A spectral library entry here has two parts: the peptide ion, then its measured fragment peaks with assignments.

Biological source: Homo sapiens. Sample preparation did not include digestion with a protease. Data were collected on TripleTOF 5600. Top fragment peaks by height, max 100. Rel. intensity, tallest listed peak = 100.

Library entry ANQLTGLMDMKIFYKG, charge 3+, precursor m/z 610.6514
104.05;9 imm(M)
129.10;66
141.07;22
143.12;12
169.06;13 b2-NH3
169.07;9
186.09;29 b2
187.11;7 y2-NH3
196.14;8
204.13;26 y2
239.15;7
243.11;12
247.07;7
247.15;8
254.15;13 int(LTG-H2O)
261.16;12
272.15;9
272.16;14 int(LTG)
292.16;13
297.11;12
297.12;16 b3-NH3
314.15;43 b3
315.16;9
365.17;24
365.18;18
365.19;16
367.19;11
367.20;19 y3
382.20;29
382.22;16
393.25;13
410.21;11 b4-NH3
417.18;9 int(GLMD)
427.24;19 b4
443.75;8 y7++
494.23;7
514.26;13
514.27;15 y4
514.28;13
514.29;8
519.29;9
552.32;7 int(KIFY)
599.30;9
604.65;8 precursor-H2O+++
619.30;9
627.34;14
627.36;13 y5
627.37;10
635.32;8
676.23;10
683.36;11
702.35;42 y12++
702.38;32
755.44;11 y6
766.37;8
798.38;9
814.42;12 y14-NH3++
814.43;13
872.44;7
886.49;14 y7
886.50;17
890.42;8
890.44;9
890.46;11
929.43;9
929.45;9
1001.49;10
1001.51;15 y8
1001.52;18
1001.53;19
1001.55;9
1037.52;7
1057.56;7
1132.52;17
1132.55;14 y9
1132.56;26
1132.57;23
1132.59;8
1200.61;9
1302.61;9
1302.66;56 y11
1302.69;7
1302.70;16
1402.81;8
1403.72;100 y12
1516.76;20
1516.78;25
1516.79;23 y13
1516.81;20
1516.83;32
1516.86;8
1626.79;16 b14
1626.85;10 y14-H2O
1644.85;36 y14
1644.88;29
1644.91;13
1812.91;18
1829.08;15
1829.11;21
2263.06;9
Confidence: almost certain

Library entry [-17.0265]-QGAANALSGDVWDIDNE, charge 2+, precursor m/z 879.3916
120.07;12
187.10;12
203.07;17
253.09;18
257.13;14 int(AAN)
262.10;14 y2
271.14;8
283.14;29 a4
285.09;14
286.15;12
302.12;10
311.13;19 b4
319.12;10
326.18;18
342.09;15
369.21;13
371.19;15
377.13;15 y3
380.15;23
397.18;19 a5
399.18;8
401.22;15
416.17;9
419.22;6
425.19;45 b5
427.22;13
431.14;13
433.18;9
440.20;11
455.20;11
457.24;13
478.20;9 b6-H2O
479.20;13 b6-NH3
487.20;11
496.22;100 b6
496.30;11
504.27;11
554.27;7
563.24;9
564.27;13
568.31;7
573.20;7
594.24;9
609.30;21 b7
611.28;9
625.22;9
627.30;11
633.35;6
638.24;6
641.31;7
642.29;12
657.31;6
660.26;13
661.29;8
674.34;9
678.32;13 b8-H2O
687.32;19
696.36;16 b8
705.32;6
712.32;6
717.24;12
729.37;9
739.38;7
744.36;7
766.37;9
770.35;10
774.33;12 y6-NH3
781.37;7
791.35;7 y6
799.41;7
852.44;10
855.43;7
865.48;7
868.40;16 b10
898.52;7
903.35;7
909.33;19
914.31;7
925.54;10
927.47;7
949.55;8
958.52;8
967.45;8 b11
994.45;8
1025.47;9
1039.53;9
1045.54;8
1126.56;8
1173.56;8
1243.53;8
1262.59;11 y11
1263.49;8
1473.58;11
1573.75;9
1737.94;8
1908.74;9
1958.02;8
1967.02;10
2001.06;10
2683.34;7
Confidence: almost certain

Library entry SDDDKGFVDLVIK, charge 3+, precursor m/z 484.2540
129.10;14 y1-H2O
147.11;4 y1
157.07;7
175.07;16 a2
201.12;10
203.07;11 b2
203.07;18
257.20;7
259.17;4
260.19;10
260.20;7 y2
260.21;5
302.20;6
328.20;12
332.11;5
367.10;5
403.26;7
451.24;5
457.23;5
472.35;18 y4
472.36;10
563.23;6
571.34;6
571.37;6
587.35;8
587.37;17
587.37;7 y5
587.38;11
587.39;6
587.41;6
605.38;9
605.39;12
653.42;8
681.42;8
681.49;8
686.45;8 y6
686.47;8
719.29;6
737.32;6 a7
747.31;10 b7-H2O
765.31;9 b7
765.34;9
777.33;9
791.36;6
830.44;5
890.55;13 y8
890.55;20
900.48;5
940.54;5
943.71;7
967.25;10
967.33;20
979.42;7 b9
979.43;7
981.50;7
1003.49;3
1013.40;3
1017.48;3
1018.65;17 y9
1019.62;3
1025.34;3
1038.48;4
1038.52;4
1038.56;4
1058.55;4
1063.57;12
1069.46;4
1069.51;4
1072.34;4
1074.47;4 b10-H2O
1074.50;4
1076.51;4
1087.46;4
1090.48;4
1092.48;6 b10
1092.50;14
1102.55;4
1102.61;4
1105.58;4
1115.64;4 y10-H2O
1125.46;4
1133.67;18 y10
1155.46;4
1171.56;4
1191.57;6 b11
1227.55;4
1248.67;31
1248.69;62 y11
1248.71;19
1258.66;4
1330.60;4
1362.76;8
1363.73;20 y12
1363.74;28
1363.76;12
1423.75;4
1449.65;8
1449.92;18
1450.46;12
1450.79;100
Confidence: almost certain

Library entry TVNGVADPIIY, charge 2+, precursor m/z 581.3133
136.08;48 imm(Y)
165.06;17
201.12;30 b2
211.15;18
239.15;27
251.09;14
257.19;18
271.14;33
295.16;34 y2
295.17;39
345.24;19
345.25;39
363.14;15
363.15;34
363.17;15
363.18;15
372.20;18 b4
372.20;18
393.26;20
404.24;15
422.25;63
422.27;31
424.18;18
424.20;13
440.27;19
440.29;15
442.19;36
442.20;43
442.21;43
442.21;32
442.23;13
453.24;13
453.25;40 b5-H2O
471.25;20 b5
471.27;16
485.27;15
492.29;13
507.26;28
510.30;27
520.23;29
520.24;14
524.30;14 b6-H2O
525.30;21
541.28;21
556.27;15
563.26;27
563.27;60
563.28;33
563.28;83
563.30;14
563.37;13
589.28;16
589.30;16
589.33;22
594.29;15
611.32;16
620.33;15 y5
620.34;15
639.30;24
639.31;41 b7-H2O
639.33;33
645.37;15
649.35;17
650.30;17
653.31;15
657.33;43 b7
657.34;31
736.37;18 b8-H2O
754.38;33 b8
849.43;18
849.44;27 b9-H2O
849.45;18
849.47;27
850.43;24 b9-NH3
867.44;50
867.45;25
867.46;100 b9
867.46;44
867.47;25
867.48;50
867.49;56
867.50;18
867.52;18
913.42;51
957.46;19
962.52;19 b10-H2O
962.55;19
980.53;32
980.55;53 b10
1009.58;13
1009.60;13
1009.62;13
1009.63;13
1023.52;13
1049.51;13
1125.57;65
1197.69;25
1385.66;29
1506.77;14
1535.77;24
Confidence: almost certain

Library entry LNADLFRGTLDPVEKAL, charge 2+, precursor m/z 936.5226
120.08;9 imm(F)
129.11;14
136.07;4
169.10;6
186.11;5
197.13;5
213.10;7
229.13;4
231.13;7
240.13;18
275.11;5
316.13;8
326.18;6 int(LDP)
331.23;5 y3
341.19;6
345.16;4
367.22;4
381.22;4
395.30;4
397.22;7
401.23;5
407.16;7
414.20;6 b4
436.23;4
440.26;4
441.23;4
445.18;5
449.19;4
455.28;4
460.26;5
463.21;4
507.30;4
510.31;5
525.30;9
567.35;7
571.26;4
585.27;5
595.27;7
599.28;4
615.32;4
621.35;5
653.29;6
655.37;4
656.40;15 y6
665.31;4
677.33;4
702.35;7
749.35;5
755.37;6
803.45;13
806.39;6
813.40;6
830.46;5 b7
861.98;7 b16-H2O++
870.98;6 b16++
873.38;7
887.48;7 b8
894.41;6
918.48;7
952.47;5
968.50;4
988.51;6 b9
997.46;5
1006.48;5
1025.55;5 y10-NH3
1042.53;7
1049.51;12
1053.53;5
1070.54;4
1073.65;5
1085.60;5
1093.60;5
1096.55;5
1100.61;6
1103.56;14
1128.66;7
1139.55;5
1144.65;13
1146.60;4
1154.56;4
1161.61;6
1169.60;4
1172.65;6
1179.56;5
1181.59;4
1196.58;7
1216.65;100 b11
1261.56;4
1264.66;4
1291.68;6
1296.65;4 b12-NH3
1309.64;9
1329.65;7
1384.77;19 a13
1412.77;18 b13
1563.75;4
1827.91;4
1854.01;7
1885.04;4
2525.17;5
Confidence: almost certain